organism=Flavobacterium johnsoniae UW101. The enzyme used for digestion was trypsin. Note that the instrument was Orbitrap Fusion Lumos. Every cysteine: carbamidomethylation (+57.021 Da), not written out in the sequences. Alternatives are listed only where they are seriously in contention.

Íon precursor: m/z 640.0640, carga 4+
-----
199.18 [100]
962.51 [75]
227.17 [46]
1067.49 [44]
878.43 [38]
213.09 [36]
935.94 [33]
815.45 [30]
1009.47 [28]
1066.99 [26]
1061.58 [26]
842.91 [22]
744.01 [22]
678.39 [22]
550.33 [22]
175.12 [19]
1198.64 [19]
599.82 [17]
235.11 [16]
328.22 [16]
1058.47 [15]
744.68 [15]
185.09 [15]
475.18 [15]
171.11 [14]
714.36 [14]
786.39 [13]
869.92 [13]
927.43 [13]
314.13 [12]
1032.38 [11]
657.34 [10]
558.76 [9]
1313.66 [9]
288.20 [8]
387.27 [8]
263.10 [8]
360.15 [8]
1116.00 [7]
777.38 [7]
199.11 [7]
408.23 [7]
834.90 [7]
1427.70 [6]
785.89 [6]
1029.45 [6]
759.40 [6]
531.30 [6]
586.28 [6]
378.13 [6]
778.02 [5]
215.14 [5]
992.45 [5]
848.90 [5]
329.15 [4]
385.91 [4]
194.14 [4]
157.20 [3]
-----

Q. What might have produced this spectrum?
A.
1. IITPDFDANE(me)NDHVFHQYVLR, probable, 90%

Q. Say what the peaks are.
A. y1 175.12, y2 288.20, y3 387.27, y3^2 194.14, y4 550.33, y5 678.39, y6 815.45, y6^2 408.23, y7 962.51, y8 1061.58, y8^2 531.30, y9 1198.64, y9^2 599.82, y10 1313.66, y10^2 657.34, y11 1427.70, y11^2 714.36, y12^2 785.89, y13^2 842.91, y14^2 878.43, y15^2 935.94, y16^2 1009.47, y17^2 1066.99, y18^3 744.01, b2 227.17, b3 328.22, y14-NH3^2 869.92, y15-NH3^2 927.43, y17-NH3^2 1058.47, a2 199.18, int TP-CO 171.11, int PD-CO 185.09, int TP 199.11, int PD 213.09, int IT 215.14, int DF-CO 235.11, int DF 263.10, int TPD 314.13, int ANE(me) 329.15, int PDF 360.15, int DFD 378.13, int PDFD 475.18, y17^2 M+1 1067.49

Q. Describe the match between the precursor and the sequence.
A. m/z calculated: 640.0672. Resulting error: -5.0 ppm.

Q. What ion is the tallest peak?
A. m/z 199.18 is due to a2, that is, the first 2 residues (II), charge 1+, minus CO.